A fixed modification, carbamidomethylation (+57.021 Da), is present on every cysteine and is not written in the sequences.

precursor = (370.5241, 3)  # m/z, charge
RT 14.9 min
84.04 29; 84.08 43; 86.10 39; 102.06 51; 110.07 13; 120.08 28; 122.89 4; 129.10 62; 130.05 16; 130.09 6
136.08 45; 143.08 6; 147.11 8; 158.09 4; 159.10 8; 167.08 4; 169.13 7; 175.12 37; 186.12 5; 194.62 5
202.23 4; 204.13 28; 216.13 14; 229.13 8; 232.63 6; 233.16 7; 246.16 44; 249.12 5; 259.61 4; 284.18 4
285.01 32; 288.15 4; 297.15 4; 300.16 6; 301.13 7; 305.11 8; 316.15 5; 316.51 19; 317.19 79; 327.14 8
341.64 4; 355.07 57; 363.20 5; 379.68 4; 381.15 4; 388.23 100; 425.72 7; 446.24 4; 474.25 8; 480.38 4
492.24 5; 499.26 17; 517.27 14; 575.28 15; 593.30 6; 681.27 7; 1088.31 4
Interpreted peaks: 175.12 = y1; 246.16 = y2; 317.19 = y3; 159.10 = y3²⁺; 388.23 = y4; 194.62 = y4²⁺; 517.27 = y5; 216.13 = b2; 363.20 = b3; 492.24 = b4; 593.30 = b5; 297.15 = b5²⁺; 158.09 = y1-NH3; 229.13 = y2-NH3; 300.16 = y3-NH3; 499.26 = y5-H2O; 575.28 = b5-H2O; 288.15 = b5-H2O²⁺; 143.08 = internal AA; 84.04 = imm E-H2O; 84.08 = imm K-NH3; 102.06 = imm E; 120.08 = imm F
Suggested sequence: SKFETEAAAR [0.99]
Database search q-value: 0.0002 | Source protein: Paramyosin (PSYICH_LOCUS13448, A0A9P0GES1) | Organism: Psylliodes chrysocephalus | Order not fixed by the main ion series: S1-K2

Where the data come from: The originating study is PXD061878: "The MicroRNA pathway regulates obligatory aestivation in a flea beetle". Organism(s): Psylliodes chrysocephalus. Sample conditions: material: whole body, adult females (pool of 4). The digestion used trypsin. Measured on Q Exactive (HCD).